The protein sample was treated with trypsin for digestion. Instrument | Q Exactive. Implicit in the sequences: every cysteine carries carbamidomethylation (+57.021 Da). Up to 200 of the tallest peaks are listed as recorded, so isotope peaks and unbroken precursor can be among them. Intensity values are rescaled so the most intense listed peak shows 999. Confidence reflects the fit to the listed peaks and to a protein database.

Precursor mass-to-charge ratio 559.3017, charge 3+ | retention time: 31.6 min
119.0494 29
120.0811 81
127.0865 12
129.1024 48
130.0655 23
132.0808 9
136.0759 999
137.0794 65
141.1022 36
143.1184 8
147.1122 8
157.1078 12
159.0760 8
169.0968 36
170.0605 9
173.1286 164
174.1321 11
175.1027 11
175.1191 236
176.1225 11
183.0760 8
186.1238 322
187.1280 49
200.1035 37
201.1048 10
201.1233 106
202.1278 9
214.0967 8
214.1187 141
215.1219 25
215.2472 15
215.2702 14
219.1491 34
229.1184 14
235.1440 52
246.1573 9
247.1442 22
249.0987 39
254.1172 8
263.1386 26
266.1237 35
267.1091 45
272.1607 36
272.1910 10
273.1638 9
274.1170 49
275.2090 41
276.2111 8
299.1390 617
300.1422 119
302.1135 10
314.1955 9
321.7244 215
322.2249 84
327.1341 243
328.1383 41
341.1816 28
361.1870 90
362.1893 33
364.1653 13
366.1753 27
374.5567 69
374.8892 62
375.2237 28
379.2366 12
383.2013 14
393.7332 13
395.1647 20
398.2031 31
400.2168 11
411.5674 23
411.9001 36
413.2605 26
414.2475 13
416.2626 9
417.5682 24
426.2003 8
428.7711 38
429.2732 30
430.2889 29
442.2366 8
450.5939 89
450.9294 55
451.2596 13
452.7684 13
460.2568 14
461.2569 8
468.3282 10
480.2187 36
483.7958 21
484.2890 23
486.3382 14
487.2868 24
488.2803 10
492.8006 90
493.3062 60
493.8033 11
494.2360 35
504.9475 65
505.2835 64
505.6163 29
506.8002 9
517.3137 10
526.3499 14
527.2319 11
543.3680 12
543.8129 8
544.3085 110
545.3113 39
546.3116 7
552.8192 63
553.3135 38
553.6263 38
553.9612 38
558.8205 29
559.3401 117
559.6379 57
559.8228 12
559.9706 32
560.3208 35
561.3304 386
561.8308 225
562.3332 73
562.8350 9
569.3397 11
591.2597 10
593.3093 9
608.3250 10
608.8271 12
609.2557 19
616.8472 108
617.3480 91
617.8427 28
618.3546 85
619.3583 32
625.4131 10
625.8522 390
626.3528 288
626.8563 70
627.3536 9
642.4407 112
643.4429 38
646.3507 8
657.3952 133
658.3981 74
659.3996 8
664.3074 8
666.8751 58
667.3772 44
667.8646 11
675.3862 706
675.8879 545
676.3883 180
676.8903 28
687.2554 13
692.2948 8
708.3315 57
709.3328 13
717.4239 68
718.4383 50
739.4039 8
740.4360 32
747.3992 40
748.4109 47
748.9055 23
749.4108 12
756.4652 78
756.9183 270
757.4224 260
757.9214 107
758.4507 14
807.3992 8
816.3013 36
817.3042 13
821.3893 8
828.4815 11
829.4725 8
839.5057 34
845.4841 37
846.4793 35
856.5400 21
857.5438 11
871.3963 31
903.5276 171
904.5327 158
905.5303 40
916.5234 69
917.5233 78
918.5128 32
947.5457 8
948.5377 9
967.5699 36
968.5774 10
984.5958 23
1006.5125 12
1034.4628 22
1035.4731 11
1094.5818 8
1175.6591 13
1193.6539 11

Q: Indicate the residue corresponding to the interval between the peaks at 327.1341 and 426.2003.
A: Between the peaks lies a gap of 99.0662, matching valine (V), for which the residue mass is 99.0684.

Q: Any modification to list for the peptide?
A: No modification to report.

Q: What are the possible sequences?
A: {"YYVEHQVDVIVRR": "99%"}

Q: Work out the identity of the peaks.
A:
m/z 175.12: y1
m/z 430.29: y3
m/z 543.37: y4
m/z 272.19: y4++
m/z 642.44: y5
m/z 321.72: y5++
m/z 379.24: y6++
m/z 856.54: y7
m/z 428.77: y7++
m/z 984.60: y8
m/z 492.80: y8++
m/z 561.33: y9++
m/z 625.85: y10++
m/z 417.57: y10+++
m/z 675.39: y11++
m/z 450.59: y11+++
m/z 756.92: y12++
m/z 504.95: y12+++
m/z 327.13: b2
m/z 426.20: b3
m/z 1034.46: b8
m/z 157.11: y1-H2O
m/z 314.20: y2-NH3
m/z 413.26: y3-NH3
m/z 526.35: y4-NH3
m/z 625.41: y5-NH3
m/z 740.44: y6-NH3
m/z 839.51: y7-NH3
m/z 967.57: y8-NH3
m/z 483.80: y8-H2O++
m/z 484.29: y8-NH3++
m/z 552.82: y9-NH3++
m/z 616.85: y10-H2O++
m/z 666.88: y11-NH3++
m/z 748.41: y12-NH3++
m/z 299.14: a2
m/z 398.20: a3
m/z 553.63: parent-NH3+++
m/z 201.12: internal VE-CO
m/z 229.12: internal VE
m/z 235.14: internal YV-CO
m/z 249.10: internal EH-H2O
m/z 263.14: internal YV
m/z 266.12: internal HQ
m/z 267.11: internal EH
m/z 366.18: internal VEH
m/z 395.16: internal EHQ
m/z 468.33: internal VIVR
m/z 480.22: internal HQVD
m/z 494.24: internal VEHQ
m/z 136.08: imm(Y)
m/z 137.08: imm(Y) 13C
m/z 176.12: y1 13C
m/z 202.13: internal VE-CO 13C
m/z 300.14: a2 13C
m/z 322.22: y5++ 13C
m/z 328.14: b2 13C
m/z 429.27: y7++ 13C
m/z 450.93: y11+++ 13C
m/z 451.26: y11+++ 13C2
m/z 493.31: y8++ 13C
m/z 493.80: y8++ 13C2
m/z 505.28: y12+++ 13C
m/z 505.62: y12+++ 13C2
m/z 553.96: parent-NH3+++ 13C
m/z 561.83: y9++ 13C
m/z 562.33: y9++ 13C2
m/z 562.84: y9++ 13C3
m/z 617.35: y10-H2O++ 13C
m/z 626.35: y10++ 13C
m/z 626.86: y10++ 13C2
m/z 627.35: y10++ 13C3
m/z 643.44: y5 13C
m/z 667.38: y11-NH3++ 13C
m/z 675.89: y11++ 13C
m/z 676.39: y11++ 13C2
m/z 676.89: y11++ 13C3
m/z 757.42: y12++ 13C
m/z 757.92: y12++ 13C2
m/z 857.54: y7 13C
m/z 968.58: y8-NH3 13C
m/z 1035.47: b8 13C
Looks chimeric with: NVFVIGPDKK/2 at m/z 558.82, with y1 147.11, b2 214.12, y2 275.21, b3 361.19, b4 460.26, y4 487.29, y5 544.31, y6 657.40, y7 756.47, y8 903.53